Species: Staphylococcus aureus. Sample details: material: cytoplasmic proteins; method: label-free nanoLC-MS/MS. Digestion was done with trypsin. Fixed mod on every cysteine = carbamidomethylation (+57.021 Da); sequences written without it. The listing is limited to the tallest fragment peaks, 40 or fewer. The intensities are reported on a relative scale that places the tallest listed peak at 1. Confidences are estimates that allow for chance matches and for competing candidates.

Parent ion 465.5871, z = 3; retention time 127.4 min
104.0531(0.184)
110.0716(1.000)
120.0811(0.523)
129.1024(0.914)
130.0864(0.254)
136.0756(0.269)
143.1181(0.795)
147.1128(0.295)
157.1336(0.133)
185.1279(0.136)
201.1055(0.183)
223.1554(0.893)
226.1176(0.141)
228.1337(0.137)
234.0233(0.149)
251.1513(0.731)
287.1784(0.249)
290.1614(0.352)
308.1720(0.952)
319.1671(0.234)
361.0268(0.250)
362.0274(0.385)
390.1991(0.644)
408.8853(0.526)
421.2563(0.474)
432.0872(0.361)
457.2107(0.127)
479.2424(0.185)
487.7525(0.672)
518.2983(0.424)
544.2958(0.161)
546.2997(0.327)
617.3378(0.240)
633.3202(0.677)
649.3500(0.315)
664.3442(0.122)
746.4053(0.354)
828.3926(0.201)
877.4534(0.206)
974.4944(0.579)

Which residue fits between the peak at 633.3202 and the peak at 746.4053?
The spacing of 113.0851 matches leucine or isoleucine (L/I), whose residue mass is 113.0841.

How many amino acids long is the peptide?
Its length is 13 residues.

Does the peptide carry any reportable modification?
No reportable modification.

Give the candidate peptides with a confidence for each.
1) GIHIPMIDKAGDK	0.99

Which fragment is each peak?
y(1) 147.1128; y(4) 390.1991; y(6) 633.3202; y(7) 746.4053; y(9) 974.4944; y(9)^2+ 487.7525; y(10)^2+ 544.2958; y(11)^3+ 408.8853; b(3) 308.1720; b(4) 421.2563; b(6) 649.3500; b(8) 877.4534; y(1)-H2O 129.1024; y(1)-NH3 130.0864; y(9)-NH3^2+ 479.2424; b(3)-H2O 290.1614; a(2) 143.1181; internal IH-CO 223.1554; internal IH 251.1513; internal PMID 457.2107; immonium M 104.0531; immonium H 110.0716